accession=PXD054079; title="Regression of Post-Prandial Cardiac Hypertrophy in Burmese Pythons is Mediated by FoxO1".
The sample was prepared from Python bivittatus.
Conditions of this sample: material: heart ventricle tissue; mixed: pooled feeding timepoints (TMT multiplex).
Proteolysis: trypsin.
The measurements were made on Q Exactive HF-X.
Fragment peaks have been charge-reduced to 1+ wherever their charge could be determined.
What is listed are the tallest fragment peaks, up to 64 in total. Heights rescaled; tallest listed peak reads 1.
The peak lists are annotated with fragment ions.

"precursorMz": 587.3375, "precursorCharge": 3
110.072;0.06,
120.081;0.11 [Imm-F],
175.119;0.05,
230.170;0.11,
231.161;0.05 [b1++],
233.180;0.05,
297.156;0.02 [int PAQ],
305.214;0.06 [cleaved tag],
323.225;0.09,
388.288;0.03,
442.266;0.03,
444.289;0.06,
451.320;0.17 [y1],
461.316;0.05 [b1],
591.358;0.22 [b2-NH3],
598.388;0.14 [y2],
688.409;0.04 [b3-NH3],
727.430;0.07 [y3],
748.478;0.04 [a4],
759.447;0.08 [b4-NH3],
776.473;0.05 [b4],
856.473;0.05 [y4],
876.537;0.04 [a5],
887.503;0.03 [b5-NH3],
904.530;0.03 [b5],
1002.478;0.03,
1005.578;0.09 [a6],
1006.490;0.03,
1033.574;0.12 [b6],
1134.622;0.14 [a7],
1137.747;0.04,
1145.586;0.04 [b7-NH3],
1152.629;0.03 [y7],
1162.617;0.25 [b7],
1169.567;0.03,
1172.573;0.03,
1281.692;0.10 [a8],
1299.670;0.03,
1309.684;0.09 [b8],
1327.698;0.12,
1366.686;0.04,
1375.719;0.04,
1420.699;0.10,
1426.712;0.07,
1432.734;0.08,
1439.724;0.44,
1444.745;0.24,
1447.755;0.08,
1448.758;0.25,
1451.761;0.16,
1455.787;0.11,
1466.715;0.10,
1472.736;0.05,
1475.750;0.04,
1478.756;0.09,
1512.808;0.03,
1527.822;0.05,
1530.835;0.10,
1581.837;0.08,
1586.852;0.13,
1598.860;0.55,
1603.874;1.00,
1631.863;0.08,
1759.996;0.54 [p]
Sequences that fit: {"[+304.2071]-RFPAQEEFK[+304.2071]": "secure"}
Explained intensity: 36%; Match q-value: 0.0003